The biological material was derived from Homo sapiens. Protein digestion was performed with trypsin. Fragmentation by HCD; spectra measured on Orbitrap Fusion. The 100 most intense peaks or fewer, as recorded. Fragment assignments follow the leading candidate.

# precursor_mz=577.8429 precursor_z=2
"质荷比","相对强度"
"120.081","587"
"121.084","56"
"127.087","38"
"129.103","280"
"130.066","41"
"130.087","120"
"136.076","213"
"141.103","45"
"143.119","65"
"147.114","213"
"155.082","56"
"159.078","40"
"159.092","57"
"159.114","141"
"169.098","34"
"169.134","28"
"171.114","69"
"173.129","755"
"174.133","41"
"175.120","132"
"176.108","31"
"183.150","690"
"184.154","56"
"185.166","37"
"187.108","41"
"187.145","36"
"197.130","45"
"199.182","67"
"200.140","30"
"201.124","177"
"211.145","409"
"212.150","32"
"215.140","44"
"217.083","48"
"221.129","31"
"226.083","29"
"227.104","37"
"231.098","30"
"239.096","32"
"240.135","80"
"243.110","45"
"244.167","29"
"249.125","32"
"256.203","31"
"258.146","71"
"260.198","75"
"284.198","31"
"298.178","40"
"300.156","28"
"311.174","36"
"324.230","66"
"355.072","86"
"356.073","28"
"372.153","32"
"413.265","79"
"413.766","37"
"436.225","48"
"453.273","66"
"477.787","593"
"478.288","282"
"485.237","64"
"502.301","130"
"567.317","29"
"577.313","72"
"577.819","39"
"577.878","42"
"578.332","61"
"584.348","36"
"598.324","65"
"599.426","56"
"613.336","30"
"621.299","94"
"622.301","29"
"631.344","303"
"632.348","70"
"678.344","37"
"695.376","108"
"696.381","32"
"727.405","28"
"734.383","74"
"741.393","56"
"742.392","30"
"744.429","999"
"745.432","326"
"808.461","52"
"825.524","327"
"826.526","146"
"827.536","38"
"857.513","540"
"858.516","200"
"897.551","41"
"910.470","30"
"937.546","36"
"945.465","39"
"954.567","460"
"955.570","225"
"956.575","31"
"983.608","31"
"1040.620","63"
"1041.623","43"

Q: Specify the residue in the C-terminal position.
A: The residue is lysine (K).

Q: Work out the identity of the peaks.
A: 147.11 [y1], 260.20 [y2], 502.30 [y4], 631.34 [y5], 744.43 [y6], 857.51 [y7], 954.57 [y8], 477.79 [y8^2+], 201.12 [b2], 298.18 [b3], 129.10 [y1-H2O], 130.09 [y1-NH3], 613.34 [y5-H2O], 727.41 [y6-NH3], 937.55 [y8-NH3], 173.13 [a2], 183.15 [int. LP-CO], 211.15 [int. LP], 243.11 [int. NQ], 324.23 [int. LPL], 372.15 [int. ENQ], 453.27 [int. PLLE], 485.24 [int. LENQ], 567.32 [int. PLLEN], 695.38 [int. PLLENQ], 174.13 [a2 iso1], 184.15 [int. LP-CO iso1], 212.15 [int. LP iso1], 478.29 [y8^2+ iso1], 632.35 [y5 iso1], 696.38 [int. PLLENQ iso1], 745.43 [y6 iso1], 858.52 [y7 iso1], 955.57 [y8 iso1], 956.58 [y8 iso2]

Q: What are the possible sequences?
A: SLPLLENQIK
Confidence in the match: confident, 99%

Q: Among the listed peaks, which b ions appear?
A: b2 and b3.

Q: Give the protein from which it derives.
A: Interferon-induced GTP-binding protein Mx1 (MX1, P20591), residues 338 to 347.

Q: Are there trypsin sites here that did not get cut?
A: No site was missed.

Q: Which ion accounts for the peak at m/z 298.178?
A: m/z 298.178 is b3: the first 3 residues (SLP), charge 1+.